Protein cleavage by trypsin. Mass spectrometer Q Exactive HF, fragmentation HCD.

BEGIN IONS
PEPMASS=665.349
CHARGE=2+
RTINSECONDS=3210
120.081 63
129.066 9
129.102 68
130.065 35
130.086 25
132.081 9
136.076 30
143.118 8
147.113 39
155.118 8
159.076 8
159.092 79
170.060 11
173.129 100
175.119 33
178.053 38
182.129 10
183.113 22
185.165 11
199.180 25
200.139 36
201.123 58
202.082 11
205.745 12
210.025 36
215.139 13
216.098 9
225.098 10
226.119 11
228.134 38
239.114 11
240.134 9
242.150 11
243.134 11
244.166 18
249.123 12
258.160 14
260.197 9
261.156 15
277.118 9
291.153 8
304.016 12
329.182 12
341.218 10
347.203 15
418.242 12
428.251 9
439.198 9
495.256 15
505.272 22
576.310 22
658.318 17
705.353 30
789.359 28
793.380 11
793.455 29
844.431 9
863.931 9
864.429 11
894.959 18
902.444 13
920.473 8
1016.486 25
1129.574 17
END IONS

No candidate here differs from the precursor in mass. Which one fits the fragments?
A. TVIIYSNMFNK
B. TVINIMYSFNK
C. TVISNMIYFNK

B
Totals of matched b and y ions: 5 for A, 10 for B and 5 for C.

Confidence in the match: 0.99
Peaks accounted for:
- 120.081: imm F
- 129.102: y1-H2O
- 130.086: y1-NH3
- 136.076: imm Y
- 147.113: y1
- 173.129: a2
- 183.113: b2-H2O
- 201.123: b2
- 261.156: y2
- 341.218: int INI
- 428.251: b4
- 495.256: y4
- 658.318: y5
- 789.359: y6
- 902.444: y7
- 1016.486: y8
- 1129.574: y9